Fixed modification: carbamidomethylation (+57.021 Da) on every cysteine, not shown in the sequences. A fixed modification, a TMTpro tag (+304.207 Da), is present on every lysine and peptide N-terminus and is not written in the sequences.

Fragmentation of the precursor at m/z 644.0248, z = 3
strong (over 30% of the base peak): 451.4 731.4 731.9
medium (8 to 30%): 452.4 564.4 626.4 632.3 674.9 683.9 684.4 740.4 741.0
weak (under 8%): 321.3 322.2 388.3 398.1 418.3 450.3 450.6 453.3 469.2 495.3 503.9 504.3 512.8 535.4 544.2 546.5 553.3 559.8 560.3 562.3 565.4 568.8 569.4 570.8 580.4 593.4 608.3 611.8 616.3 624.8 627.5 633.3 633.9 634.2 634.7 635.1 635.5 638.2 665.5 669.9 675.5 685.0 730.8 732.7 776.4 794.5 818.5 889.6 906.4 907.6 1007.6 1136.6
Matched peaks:
ion	m/z
b1	418.3
y1	451.4
y1 13C	452.4
b8-H2O(2+)	495.3
y2	564.4
y2 13C	565.4
a4	635.5
y3	665.5
b11-H2O(2+)	674.9
b11(2+)	683.9
b12-H2O(2+)	731.4
b12(2+)	740.4
y4	794.5
b7	906.4
b7 13C	907.6
b9	1136.6
Ranking: {"ISTGGGETEETLK": 0.99}
Modified residues: only the fixed ones | Elemental formula: C70[13C]14H142N16[15N]4O30 | Theoretical neutral mass: 1929.0552 Da | Backbone bonds with an ion: 6 of 12 | Protein match: Periostin (POSTN, Q15063) | Residues: 765-777 | Species: Homo sapiens | Residues whose order the peaks leave open: S2-E7, T8-E9

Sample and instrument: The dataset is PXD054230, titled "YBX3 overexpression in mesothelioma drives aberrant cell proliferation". The origin of the sample is Homo sapiens. Sample details: material: cultured cells; extract: OOPS interface (RNA-bound proteins); mixed conditions: mesothelioma patient-derived cell lines 7T, 8T, 13T and healthy primary control cells. Protease: trypsin. Instrument used: Orbitrap Fusion Lumos. Fragmentation used: CID. Low-resolution MS/MS; allow 0.5 m/z on fragment masses.